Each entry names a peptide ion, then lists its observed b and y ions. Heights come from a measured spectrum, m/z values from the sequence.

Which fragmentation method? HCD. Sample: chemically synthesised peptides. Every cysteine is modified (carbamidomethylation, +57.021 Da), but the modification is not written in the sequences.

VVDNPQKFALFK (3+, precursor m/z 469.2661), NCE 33
147.113 [35] y1;
199.144 [16] b2;
294.181 [45] y2;
314.171 [2] b3;
377.237 [1] y6^2;
407.265 [11] y3;
428.214 [3] b4;
441.266 [2] y7^2;
478.302 [17] y4;
489.792 [100] y8^2;
525.267 [1] b5;
546.814 [23] y9^2;
604.327 [24] y10^2;
625.371 [29] y5;
653.325 [1] b6;
653.861 [23] y11^2;
753.466 [25] y6;
781.420 [1] b7;
881.524 [9] y7;
928.489 [1] b8;
978.577 [31] y8;
999.526 [1] b9;
1092.620 [2] y9;
1207.647 [2] y10

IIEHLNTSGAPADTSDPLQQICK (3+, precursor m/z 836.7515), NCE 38
147.113 [26] y1;
227.175 [11] b2;
307.143 [95] y2;
420.228 [28] y3;
443.744 [11] y7^2;
493.277 [69] b4;
548.286 [37] y4;
595.298 [4] y10^2;
606.361 [50] b5;
660.333 [10] b13^2;
676.345 [26] y5;
720.404 [29] b6;
789.429 [18] y6;
821.452 [15] b7;
886.482 [100] y7;
908.484 [8] b8;
965.505 [34] b9;
1001.508 [18] y8;
1036.542 [55] b10;
1088.541 [10] y9;
1189.588 [7] y10;
1304.615 [8] y11;
1375.652 [4] y12

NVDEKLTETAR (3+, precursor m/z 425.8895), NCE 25
174.106 [1] y3^2;
175.119 [6] y1;
214.119 [11] b2;
246.156 [5] y2;
289.151 [3] y5^2;
347.204 [16] y3;
409.740 [17] y7^2;
458.188 [1] b4;
474.261 [21] y8^2;
476.246 [16] y4;
531.775 [100] y9^2;
577.294 [33] y5;
581.309 [15] y10^2;
690.378 [25] y6;
818.473 [3] y7;
947.516 [1] y8

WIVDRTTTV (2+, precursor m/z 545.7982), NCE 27
118.086 [6] y1;
219.134 [10] y2;
300.171 [17] b2;
514.266 [4] b4;
692.357 [15] y6;
791.426 [100] y7;
872.462 [4] b7;
904.510 [21] y8;
973.510 [4] b8

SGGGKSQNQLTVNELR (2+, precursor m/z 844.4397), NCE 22
175.119 [43] y1;
288.203 [55] y2;
387.199 [81] b5;
417.246 [13] y3;
474.231 [32] b6;
531.289 [70] y4;
602.289 [26] b7;
630.357 [29] y5;
715.392 [17] y12^2;
716.332 [22] b8;
731.405 [72] y6;
743.902 [24] y13^2;
772.413 [45] y14^2;
800.924 [14] y15^2;
957.475 [39] b10;
972.547 [21] y8;
1058.522 [17] b11;
1086.590 [40] y9;
1157.591 [27] b12;
1214.649 [23] y10;
1301.681 [100] y11;
1400.676 [25] b14;
1513.760 [21] b15

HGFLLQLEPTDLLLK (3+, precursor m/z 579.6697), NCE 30
147.113 [9] y1;
195.088 [2] b2;
260.197 [5] y2;
284.666 [11] b5^2;
342.156 [6] b3;
348.695 [12] b6^2;
373.281 [4] y3;
400.250 [35] y7^2;
405.237 [4] b7^2;
455.240 [39] b4;
486.365 [5] y4;
568.324 [47] b5;
585.342 [6] y10^2;
601.392 [4] y5;
696.383 [75] b6;
702.440 [10] y6;
799.492 [100] y7;
809.467 [20] b7;
928.535 [12] y8;
938.509 [9] b8;
1041.619 [14] y9

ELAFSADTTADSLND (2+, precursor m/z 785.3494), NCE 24
134.045 [7] y1;
243.134 [20] b2;
248.088 [100] y2;
314.171 [23] b3;
361.172 [11] y3;
448.204 [7] y4;
461.239 [10] b4;
548.271 [8] b5;
563.231 [11] y5;
619.309 [6] b6;
634.268 [10] y6;
734.336 [10] b7;
735.316 [13] y7;
835.383 [10] b8;
836.363 [9] y8;
936.431 [8] b9;
1007.468 [6] b10;
1109.459 [6] y11;
1122.495 [17] b11;
1209.527 [14] b12;
1256.528 [5] y12;
1322.611 [8] b13

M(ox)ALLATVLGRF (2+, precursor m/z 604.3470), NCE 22
166.086 [3] y1;
219.080 [50] b2;
322.187 [5] y2;
332.164 [96] b3;
379.209 [37] y3;
438.769 [1] y8^2;
445.248 [46] b4;
492.293 [37] y4;
495.311 [2] y9^2;
516.285 [30] b5;
521.807 [56] b10^2;
591.361 [23] y5;
617.333 [9] b6;
692.409 [60] y6;
716.401 [9] b7;
763.446 [100] y7;
829.485 [10] b8;
876.530 [88] y8;
886.507 [1] b9;
989.614 [29] y9;
1042.608 [1] b10;
1060.651 [3] y10

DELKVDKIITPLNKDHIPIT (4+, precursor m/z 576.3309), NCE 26
120.066 [45] y1;
233.150 [5] y2;
245.077 [17] b2;
330.202 [36] y3;
418.243 [3] b11^3;
471.269 [12] b8^2;
527.811 [7] b9^2;
574.327 [13] y10^2;
574.993 [3] b15^3;
578.335 [16] b10^2;
620.679 [18] b16^3;
624.851 [12] y11^2;
658.374 [100] b17^3;
681.393 [25] y12^2;
683.403 [7] b12^2;
686.749 [12] y18^3;
690.725 [19] b18^3;
700.351 [5] b6;
728.419 [68] b19^3;
737.935 [8] y13^2;
740.424 [3] b13^2;
828.446 [9] b7;
941.530 [4] b8

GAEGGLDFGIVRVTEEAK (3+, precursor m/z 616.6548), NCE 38
129.066 [79] b2;
147.113 [72] y1;
218.150 [100] y2;
258.108 [13] b3;
315.130 [4] b4;
347.193 [15] y3;
372.151 [1] b5;
416.730 [2] y7^2;
466.264 [6] y8^2;
476.235 [10] y4;
522.806 [4] y9^2;
551.317 [28] y10^2;
577.283 [12] y5;
624.851 [64] y11^2;
676.351 [8] y6;
682.364 [46] y12^2;
738.906 [7] y13^2;
767.417 [13] y14^2;
795.928 [28] y15^2;
832.452 [15] y7;
851.426 [5] b17^2;
860.449 [4] y16^2;
931.521 [24] y8;
1044.605 [9] y9;
1101.626 [46] y10;
1248.695 [22] y11;
1363.722 [15] y12

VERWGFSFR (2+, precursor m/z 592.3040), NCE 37
175.119 [95] y1;
229.118 [32] b2;
286.153 [3] b4^2;
322.187 [12] y2;
385.219 [34] b3;
400.198 [4] y6^2;
409.219 [13] y3;
431.714 [3] b7^2;
478.248 [74] y7^2;
542.770 [12] y8^2;
556.288 [17] y4;
571.299 [9] b4;
613.309 [75] y5;
628.320 [14] b5;
775.389 [23] b6;
799.389 [100] y6;
862.421 [35] b7;
1009.489 [12] b8

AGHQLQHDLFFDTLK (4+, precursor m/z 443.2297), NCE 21
129.066 [1] b2;
147.113 [5] y1;
181.126 [2] y3^2;
238.639 [2] y4^2;
254.137 [1] b5^2;
260.197 [5] y2;
266.125 [1] b3;
296.475 [1] b8^3;
312.174 [10] y5^2;
334.170 [1] b9^3;
361.245 [17] y3;
383.193 [1] b10^3;
385.708 [2] y6^2;
386.696 [1] b7^2;
394.183 [1] b4;
444.210 [34] b8^2;
470.558 [1] b12^3;
476.271 [49] y4;
500.752 [100] b9^2;
502.265 [1] y12^3;
504.241 [1] b13^3;
507.267 [1] b5;
541.935 [1] b14^3;
547.951 [1] y13^3;
566.958 [6] y14^3;
568.293 [1] y9^2;
574.286 [79] b10^2;
623.340 [28] y5;
632.322 [1] y10^2;
635.326 [1] b6;
647.820 [6] b11^2;
705.333 [4] b12^2;
755.857 [1] b13^2;
770.408 [2] y6;
772.385 [1] b7;
883.492 [1] y7;
887.412 [1] b8;
998.519 [1] y8;
1000.496 [2] b9;
1147.564 [1] b10

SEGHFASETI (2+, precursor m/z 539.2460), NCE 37
132.102 [100] y1;
217.082 [24] b2;
233.150 [77] y2;
274.103 [3] b3;
358.654 [2] b7^2;
411.162 [90] b4;
423.175 [1] b8^2;
431.209 [4] y8^2;
473.699 [2] b9^2;
558.231 [73] b5;
629.268 [81] b6;
716.300 [34] b7;
845.342 [26] b8;
946.390 [7] b9

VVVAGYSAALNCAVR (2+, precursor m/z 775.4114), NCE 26
175.119 [16] y1;
199.144 [71] b2;
298.213 [45] b3;
345.224 [12] y3;
369.250 [16] b4;
426.271 [11] b5;
589.334 [11] b6;
619.298 [30] y5;
626.809 [10] y12^2;
676.343 [26] y13^2;
732.382 [39] y6;
803.419 [57] y7;
874.456 [49] y8;
961.488 [95] y9;
1124.552 [34] y10;
1181.573 [100] y11;
1252.610 [72] y12;
1351.679 [28] y13